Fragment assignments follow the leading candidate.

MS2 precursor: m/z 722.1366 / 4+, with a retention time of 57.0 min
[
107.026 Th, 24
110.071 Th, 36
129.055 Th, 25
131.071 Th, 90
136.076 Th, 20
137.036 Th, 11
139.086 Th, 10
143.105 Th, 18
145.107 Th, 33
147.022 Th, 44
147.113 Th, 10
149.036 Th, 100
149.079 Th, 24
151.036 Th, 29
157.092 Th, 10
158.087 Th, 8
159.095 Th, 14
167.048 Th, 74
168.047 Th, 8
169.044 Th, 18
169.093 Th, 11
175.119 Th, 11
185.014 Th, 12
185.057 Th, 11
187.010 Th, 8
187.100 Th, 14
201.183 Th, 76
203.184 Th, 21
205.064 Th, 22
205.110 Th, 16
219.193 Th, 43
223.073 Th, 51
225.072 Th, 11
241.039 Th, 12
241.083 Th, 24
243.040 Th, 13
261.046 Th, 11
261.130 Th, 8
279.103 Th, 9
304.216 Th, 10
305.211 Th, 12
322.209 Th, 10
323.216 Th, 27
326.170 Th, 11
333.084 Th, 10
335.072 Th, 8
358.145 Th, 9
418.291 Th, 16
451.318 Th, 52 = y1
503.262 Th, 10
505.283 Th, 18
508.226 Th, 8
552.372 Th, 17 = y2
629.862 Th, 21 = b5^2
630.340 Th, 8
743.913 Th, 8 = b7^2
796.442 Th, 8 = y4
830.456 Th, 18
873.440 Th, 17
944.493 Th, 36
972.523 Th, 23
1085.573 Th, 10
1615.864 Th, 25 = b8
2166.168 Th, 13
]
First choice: (itraq8)-K(itraq8)FMQDPMEIFVDDETK(itraq8)
Assignment confidence: good, 90%
Mods: an iTRAQ 8-plex tag on the N-terminus, an iTRAQ 8-plex tag on K1 and an iTRAQ 8-plex tag on K16 | Calculated mass: 2884.5119 Da | Precursor mass error: +1.9 ppm | Share of listed intensity explained: 9% | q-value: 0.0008 | From protein: Spliceosome RNA helicase DDX39B (DDX39B, Q13838) | Location: 241-256 | Protein's organism: Homo sapiens | Stretches of unproven order: K1-D5, P6-M7, I9-D12, D13-E14

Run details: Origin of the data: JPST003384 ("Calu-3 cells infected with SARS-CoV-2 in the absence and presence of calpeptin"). The sample analysed here came from Homo sapiens. The proteins were cleaved with trypsin. What were the spectra measured on? TripleTOF 5600.